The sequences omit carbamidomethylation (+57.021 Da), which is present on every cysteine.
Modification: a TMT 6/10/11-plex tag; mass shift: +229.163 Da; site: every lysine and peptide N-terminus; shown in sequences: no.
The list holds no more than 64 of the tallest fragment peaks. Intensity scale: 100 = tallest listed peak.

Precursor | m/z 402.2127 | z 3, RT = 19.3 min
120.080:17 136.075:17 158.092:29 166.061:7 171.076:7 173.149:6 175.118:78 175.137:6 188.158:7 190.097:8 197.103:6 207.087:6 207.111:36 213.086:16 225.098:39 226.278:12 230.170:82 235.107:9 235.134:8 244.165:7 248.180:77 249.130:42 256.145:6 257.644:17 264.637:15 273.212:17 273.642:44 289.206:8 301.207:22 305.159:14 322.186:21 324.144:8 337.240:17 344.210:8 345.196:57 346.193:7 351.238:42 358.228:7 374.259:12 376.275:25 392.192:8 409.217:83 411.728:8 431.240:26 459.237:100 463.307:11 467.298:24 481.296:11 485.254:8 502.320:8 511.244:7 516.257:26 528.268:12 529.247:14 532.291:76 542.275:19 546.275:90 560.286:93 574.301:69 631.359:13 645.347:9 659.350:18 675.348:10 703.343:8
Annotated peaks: F immonium = 120.080, y1-NH3 = 158.092, y1 = 175.118, internal HS-CO = 197.103, internal HS-H2O = 207.087, internal SF-CO = 207.111, internal HS = 225.098, whole tag = 230.170, internal SF = 235.107, y4-H2O^2+ = 264.637, y4^2+ = 273.642, y2-NH3 = 305.159, y2 = 322.186, b1 = 345.196, y3-NH3 = 392.192, y3 = 409.217, a2 = 431.240, b2 = 459.237, y4-H2O = 528.268, y4-NH3 = 529.247, a3 = 532.291, b3-H2O = 542.275, y4 = 546.275, b3 = 560.286, a4 = 631.359, y5 = 645.347, b4 = 659.350
Proposed sequence: DNTVHSFR
Estimated probability: 0.99
Not ruled out: none close
Modified residues: only the fixed ones
Formula: C49[13C]4H82N15[15N]O16
Precursor mass error: -3.0 ppm
Explained intensity: 63%
Order not shown by the fragments: none

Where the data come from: The analysed material came from Homo sapiens. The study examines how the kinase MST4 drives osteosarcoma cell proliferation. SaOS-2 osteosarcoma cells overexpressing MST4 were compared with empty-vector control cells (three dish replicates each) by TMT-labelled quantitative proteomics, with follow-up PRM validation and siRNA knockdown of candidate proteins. Experimental condition: strain: SaOS-2; material: osteosarcoma cells; tmt mix: MST4 overexpression and empty vector control, three replicates each. Enzymatic digestion was performed using trypsin. The measurements used Orbitrap Fusion as the mass spectrometer and HCD for fragmentation.